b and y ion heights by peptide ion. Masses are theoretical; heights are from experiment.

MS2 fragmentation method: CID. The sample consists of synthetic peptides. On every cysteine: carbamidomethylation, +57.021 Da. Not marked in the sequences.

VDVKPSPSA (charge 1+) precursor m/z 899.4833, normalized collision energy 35
274.140=0.04 y3; 442.266=0.02 b4; 458.225=0.20 y5; 586.320=0.04 y6; 626.351=0.06 b6;
685.388=1.00 y7; 810.436=0.02 b8

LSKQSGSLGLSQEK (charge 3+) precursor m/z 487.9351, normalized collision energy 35
201.123=0.04 b2; 276.155=0.05 y2; 302.669=0.05 y5 2+; 329.218=0.02 b3; 331.179=0.07 y6 2+;
344.685=0.03 b7 2+; 387.721=0.52 y7 2+; 401.227=0.33 b8 2+; 404.214=0.06 y3; 429.738=0.12 b9 2+;
431.237=0.05 y8 2+; 457.277=0.02 b4; 459.748=0.02 y9 2+; 491.246=0.05 y4; 529.796=0.05 b11 2+;
544.309=0.02 b5; 593.825=0.03 b12 2+; 601.330=0.05 b6; 604.330=0.25 y5; 631.341=0.25 y12 2+;
658.346=0.09 b13 2+; 661.352=1.00 y6; 674.857=0.30 y13 2+; 688.362=0.17 b7; 774.436=0.05 y7;
801.446=0.06 b8; 858.468=0.06 b9; 861.468=0.02 y8

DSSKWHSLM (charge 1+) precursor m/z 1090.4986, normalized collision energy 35
418.193=0.02 b4; 487.233=0.15 y4; 604.273=0.10 b5; 673.313=0.16 y5; 741.331=0.36 b6;
801.408=0.06 y6; 828.363=0.28 b7; 888.440=0.08 y7; 941.448=1.00 b8; 975.472=0.30 y8

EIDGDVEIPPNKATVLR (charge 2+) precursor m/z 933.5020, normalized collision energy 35
288.203=0.01 y2; 387.271=0.01 y3; 488.319=0.03 y4; 498.303=0.05 y9 2+; 530.209=0.02 b5;
554.846=0.02 y10 2+; 559.356=0.02 y5; 619.367=0.01 y11 2+; 629.278=0.04 b6; 668.901=0.10 y12 2+;
687.451=0.02 y6; 689.846=0.03 b13 2+; 726.414=0.02 y13 2+; 740.370=0.06 b14 2+; 754.925=0.14 y14 2+;
758.320=0.12 b7; 789.904=0.01 b15 2+; 801.494=0.02 y7; 812.439=0.07 y15 2+; 846.446=0.04 b16 2+;
868.981=0.09 y16 2+; 871.404=0.15 b8; 898.547=0.08 y8; 968.457=0.02 b9; 995.600=1.00 y9;
1065.510=0.02 b10; 1108.684=0.11 y10; 1237.726=0.06 y11; 1307.648=0.01 b12; 1336.795=0.02 y12;
1691.885=0.02 b16

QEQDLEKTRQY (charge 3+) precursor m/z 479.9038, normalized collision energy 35
348.195=0.18 y5 2+; 412.717=0.18 y6 2+; 469.259=0.71 y7 2+; 526.772=1.00 y8 2+; 567.289=0.12 y4;
590.801=0.59 y9 2+; 655.323=0.06 y10 2+

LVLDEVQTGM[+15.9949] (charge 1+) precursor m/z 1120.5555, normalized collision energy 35
324.122=0.04 y3; 441.271=0.08 b4; 452.181=0.43 y4; 551.249=0.25 y5; 570.313=0.15 b5;
669.382=0.50 b6; 680.292=0.11 y6; 795.319=0.16 y7; 797.440=0.84 b7; 898.488=1.00 b8;
908.403=0.48 y8; 955.509=0.93 b9

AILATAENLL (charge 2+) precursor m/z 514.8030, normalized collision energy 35
185.128=0.10 b2; 245.186=0.13 y2; 298.213=0.17 b3; 359.229=0.23 y3; 369.250=0.30 b4;
470.297=0.63 b5; 488.271=0.35 y4; 541.334=0.28 b6; 559.309=0.51 y5; 660.356=0.36 y6;
670.377=0.31 b7; 731.393=0.14 y7; 784.420=0.28 b8; 844.477=0.10 y8; 897.504=1.00 b9